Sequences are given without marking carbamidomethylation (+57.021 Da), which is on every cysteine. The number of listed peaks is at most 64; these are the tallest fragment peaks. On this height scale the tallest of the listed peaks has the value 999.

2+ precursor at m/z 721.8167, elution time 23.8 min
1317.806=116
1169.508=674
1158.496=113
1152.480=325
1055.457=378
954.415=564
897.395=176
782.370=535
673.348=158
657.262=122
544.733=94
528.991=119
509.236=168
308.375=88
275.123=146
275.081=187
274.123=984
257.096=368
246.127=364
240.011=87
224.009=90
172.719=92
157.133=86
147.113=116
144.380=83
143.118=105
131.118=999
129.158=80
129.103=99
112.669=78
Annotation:
y1+ +K 147.113
y4+ +CTT 509.236
y7+ +SSV 782.370
y8+ +D 897.395
y9+ +G 954.415
y10+ +T 1055.457
y11+ +N 1169.508
b2+ +LC 274.123
y1-H2O+ 129.103
y11-NH3+ 1152.480
a2+ 246.127
internal CN 275.081
Sequence: LCNTGDSSVCTTK
Estimated confidence: 99%
Not ruled out: none found
Precursor error: +0.8 ppm
Backbone bonds with an ion: 7 of 12
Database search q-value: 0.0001
Neutral mass: 1441.619 Da

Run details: The sample was obtained from Macaca mulatta. Conditions of this sample: material: cerebrospinal fluid. The proteins had been digested by trypsin. Fragmentation: HCD; instrument: Q Exactive.